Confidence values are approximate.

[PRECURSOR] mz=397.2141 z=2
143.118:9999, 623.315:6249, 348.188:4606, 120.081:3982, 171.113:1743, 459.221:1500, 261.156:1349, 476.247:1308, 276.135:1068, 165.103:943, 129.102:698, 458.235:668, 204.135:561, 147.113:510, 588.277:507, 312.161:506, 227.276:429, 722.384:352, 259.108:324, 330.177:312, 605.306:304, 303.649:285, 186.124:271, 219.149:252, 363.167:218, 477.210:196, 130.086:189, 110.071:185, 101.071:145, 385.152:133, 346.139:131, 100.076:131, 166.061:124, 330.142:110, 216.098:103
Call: AVFQSGGK
Chance of being right: 0.99
Modifications: none; Molecular formula: C35H56N10O11; Theoretical neutral mass: 792.4130 Da; Mass error: +0.8 ppm; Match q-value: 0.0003; Neutral mass: 792.414 Da; Specificity: one end was not made by the enzyme; Order not shown by the fragments: none
Fragment assignments:
147.11: y1
204.14: y2
261.16: y3
348.19: y4
476.25: y5
623.32: y6
312.16: y6++
722.38: y7
171.11: b2
129.10: y1-H2O
130.09: y1-NH3
186.12: y2-H2O
330.18: y4-H2O
458.24: y5-H2O
459.22: y5-NH3
605.31: y6-H2O
303.65: y6-NH3++
143.12: a2
216.10: int(QS)
276.14: int(FQ)
330.14: int(QSGG)
363.17: int(FQS)
101.07: imm(Q)
120.08: imm(F)

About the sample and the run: The proteins were cleaved with trypsin. Fragmentation used: HCD.